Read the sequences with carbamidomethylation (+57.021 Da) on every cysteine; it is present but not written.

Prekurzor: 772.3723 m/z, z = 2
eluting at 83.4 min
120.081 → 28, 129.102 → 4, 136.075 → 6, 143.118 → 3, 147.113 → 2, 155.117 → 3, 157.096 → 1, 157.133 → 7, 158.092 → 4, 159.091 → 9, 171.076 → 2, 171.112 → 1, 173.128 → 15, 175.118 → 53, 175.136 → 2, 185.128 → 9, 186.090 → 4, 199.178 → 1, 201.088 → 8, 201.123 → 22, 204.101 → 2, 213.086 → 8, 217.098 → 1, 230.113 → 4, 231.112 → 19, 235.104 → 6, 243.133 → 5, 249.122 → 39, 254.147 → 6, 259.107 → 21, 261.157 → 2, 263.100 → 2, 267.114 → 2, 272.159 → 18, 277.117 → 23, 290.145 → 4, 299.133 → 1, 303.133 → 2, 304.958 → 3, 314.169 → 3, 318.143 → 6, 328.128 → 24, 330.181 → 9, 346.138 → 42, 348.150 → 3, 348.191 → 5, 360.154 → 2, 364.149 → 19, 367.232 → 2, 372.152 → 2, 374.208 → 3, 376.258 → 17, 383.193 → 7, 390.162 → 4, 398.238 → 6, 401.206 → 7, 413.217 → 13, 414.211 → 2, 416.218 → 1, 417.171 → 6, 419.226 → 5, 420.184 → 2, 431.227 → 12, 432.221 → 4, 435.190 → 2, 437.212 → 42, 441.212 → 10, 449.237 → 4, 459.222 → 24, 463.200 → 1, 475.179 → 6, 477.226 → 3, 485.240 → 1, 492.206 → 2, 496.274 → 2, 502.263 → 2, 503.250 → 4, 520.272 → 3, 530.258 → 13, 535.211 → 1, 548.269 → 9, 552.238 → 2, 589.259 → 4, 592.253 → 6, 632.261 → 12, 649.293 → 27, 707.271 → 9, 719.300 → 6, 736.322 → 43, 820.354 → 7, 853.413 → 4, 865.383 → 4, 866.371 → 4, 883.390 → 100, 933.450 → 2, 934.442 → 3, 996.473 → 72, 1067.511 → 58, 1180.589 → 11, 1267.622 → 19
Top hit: EFSLAIFSPDFDR (confidence 99%)
PTMs: none
Calculated monoisotopic mass: 1542.7355 Da
Error: -3.5 ppm
Intensity explained: 74%
Bonds covered: 11 of 12
Stretches of unproven order: E1-F2
Annotated peaks: imm(F) = 120.081; internal LA-CO = 157.133; y1-NH3 = 158.092; internal SL-CO = 173.128; y1 = 175.118; internal LA = 185.128; internal SL = 201.123; internal PD = 213.086; a2 = 249.122; internal SLA-H2O = 254.147; b2-H2O = 259.107; internal IF = 261.157; internal DF = 263.100; internal SLA = 272.159; b2 = 277.117; y2 = 290.145; internal FSL-H2O = 330.181; b3-H2O = 346.138; internal FSL = 348.191; y6-NH3++ = 360.154; b3 = 364.149; internal FSLA = 419.226; y3-NH3 = 420.184; y3 = 437.212; b4-H2O = 459.222; internal PDFD = 475.179; a5 = 520.272; b5-H2O = 530.258; y4-NH3 = 535.211; b5 = 548.269; y4 = 552.238; y5-NH3 = 632.261; y5 = 649.293; y6-NH3 = 719.300; y6 = 736.322; y7-H2O = 865.383; y7-NH3 = 866.371; y7 = 883.390; y8 = 996.473; y9 = 1067.511; y10 = 1180.589; y11 = 1267.622

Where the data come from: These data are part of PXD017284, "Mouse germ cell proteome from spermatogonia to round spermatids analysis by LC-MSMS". The sample was sourced from Mus musculus. Lysis in urea/thiourea/SDS buffer, DTT reduction, IAM alkylation, trypsin digestion; high-pH reversed-phase fractionation into five fractions; Ultimate 3000 nanoLC with Q Exactive HF data-dependent MS/MS. Recorded for this sample: material: male germ cells; fraction: fraction 3. The peptides come from proteins digested with trypsin. Peptides were fragmented with HCD and the spectra were recorded on Q Exactive HF.